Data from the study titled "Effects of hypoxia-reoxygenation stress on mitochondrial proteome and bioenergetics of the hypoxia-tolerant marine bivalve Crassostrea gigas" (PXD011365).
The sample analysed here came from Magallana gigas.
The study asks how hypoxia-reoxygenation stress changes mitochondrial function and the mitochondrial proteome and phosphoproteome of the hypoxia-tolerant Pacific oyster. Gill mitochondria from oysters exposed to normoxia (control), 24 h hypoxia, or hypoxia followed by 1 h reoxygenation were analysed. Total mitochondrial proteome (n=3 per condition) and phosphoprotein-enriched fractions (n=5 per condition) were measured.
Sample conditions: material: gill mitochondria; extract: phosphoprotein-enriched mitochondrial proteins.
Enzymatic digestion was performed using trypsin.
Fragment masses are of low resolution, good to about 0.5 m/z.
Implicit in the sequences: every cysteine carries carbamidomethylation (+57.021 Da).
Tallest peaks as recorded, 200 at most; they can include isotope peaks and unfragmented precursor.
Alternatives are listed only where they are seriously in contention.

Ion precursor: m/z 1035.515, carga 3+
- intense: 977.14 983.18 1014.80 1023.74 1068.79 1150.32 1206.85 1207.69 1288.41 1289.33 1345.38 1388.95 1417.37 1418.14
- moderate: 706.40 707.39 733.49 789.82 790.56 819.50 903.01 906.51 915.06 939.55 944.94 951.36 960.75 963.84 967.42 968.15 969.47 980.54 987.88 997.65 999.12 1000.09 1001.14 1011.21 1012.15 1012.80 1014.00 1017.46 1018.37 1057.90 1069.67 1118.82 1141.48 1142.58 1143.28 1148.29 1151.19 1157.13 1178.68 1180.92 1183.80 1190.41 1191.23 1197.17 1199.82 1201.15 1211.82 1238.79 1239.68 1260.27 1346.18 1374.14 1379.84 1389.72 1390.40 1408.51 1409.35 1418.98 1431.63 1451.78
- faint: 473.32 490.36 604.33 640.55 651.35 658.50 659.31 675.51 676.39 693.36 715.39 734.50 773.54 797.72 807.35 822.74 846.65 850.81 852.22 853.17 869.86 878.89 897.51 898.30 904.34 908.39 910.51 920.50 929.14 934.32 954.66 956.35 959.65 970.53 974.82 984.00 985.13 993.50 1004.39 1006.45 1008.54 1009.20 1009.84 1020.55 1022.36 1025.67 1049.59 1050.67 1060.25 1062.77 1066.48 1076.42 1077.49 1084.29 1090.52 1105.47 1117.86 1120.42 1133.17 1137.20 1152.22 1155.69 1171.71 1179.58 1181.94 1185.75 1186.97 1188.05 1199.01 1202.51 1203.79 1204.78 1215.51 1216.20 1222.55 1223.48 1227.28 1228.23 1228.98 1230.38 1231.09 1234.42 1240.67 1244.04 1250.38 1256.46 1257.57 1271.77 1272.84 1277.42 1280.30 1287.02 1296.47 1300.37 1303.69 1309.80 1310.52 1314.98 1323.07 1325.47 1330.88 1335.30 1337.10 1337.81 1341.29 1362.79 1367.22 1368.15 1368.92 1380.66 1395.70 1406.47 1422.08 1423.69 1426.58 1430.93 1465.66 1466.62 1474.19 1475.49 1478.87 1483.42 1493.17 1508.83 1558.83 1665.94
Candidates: {"ASLGSNYIYAMELILPNKNDAFQSSTTR": 0.99}
Theoretical neutral mass: 3103.5284 Da; Intensity explained: 27%; Backbone bonds with an ion: 12 of 27; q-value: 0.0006; Species: Magallana gigas; Measured neutral mass: 3103.523 Da; Residues whose order the peaks leave open: A1-S2, A10-M11, P16-R28
Fragment annotation: 693.36 -> b7, 733.49 -> y13++, 789.82 -> y14++, 903.01 -> y16++, 951.36 -> b9-H2O, 967.42 -> y17++, 969.47 -> b9, 970.53 -> b9 iso1, 983.18 -> y26+++, 1068.79 -> y19++, 1150.32 -> y20++, 1206.85 -> y21++, 1288.41 -> y22++, 1345.38 -> y23++, 1388.95 -> y24++, 1417.37 -> y25++